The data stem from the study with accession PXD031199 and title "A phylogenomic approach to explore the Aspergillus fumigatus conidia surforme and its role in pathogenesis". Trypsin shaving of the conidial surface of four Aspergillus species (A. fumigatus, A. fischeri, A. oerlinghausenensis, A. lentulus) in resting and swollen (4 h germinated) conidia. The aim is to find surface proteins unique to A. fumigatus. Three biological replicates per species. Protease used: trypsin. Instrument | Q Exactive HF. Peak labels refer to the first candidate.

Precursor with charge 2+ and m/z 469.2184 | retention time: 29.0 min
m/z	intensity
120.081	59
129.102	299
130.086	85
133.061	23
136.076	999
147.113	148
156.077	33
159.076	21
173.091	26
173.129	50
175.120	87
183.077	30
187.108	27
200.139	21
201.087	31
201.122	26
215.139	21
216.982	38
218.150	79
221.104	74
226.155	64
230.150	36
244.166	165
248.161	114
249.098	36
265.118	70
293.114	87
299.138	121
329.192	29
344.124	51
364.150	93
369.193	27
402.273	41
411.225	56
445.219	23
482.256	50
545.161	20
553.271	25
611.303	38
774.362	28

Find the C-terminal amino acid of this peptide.
Lysine, K.

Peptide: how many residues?
Peptide length = 7 residues.

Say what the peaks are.
y1 +K 147.113
y2 +T 248.161
y3 +Y 411.225
y4 +A 482.256
y5 +E 611.303
y6 +Y 774.362
y1-H2O 129.102
y1-NH3 130.086
y2-H2O 230.150
a2 299.138
int. EA-CO 173.091
int. EA-H2O 183.077
int. EA 201.087
int. YT 265.118
int. YE 293.114
int. YEA 364.150
immonium Y 136.076

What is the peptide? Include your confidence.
{"YYEAYTK": 0.99}

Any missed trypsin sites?
Zero.

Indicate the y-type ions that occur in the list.
y1, y2, y3, y4, y5 and y6.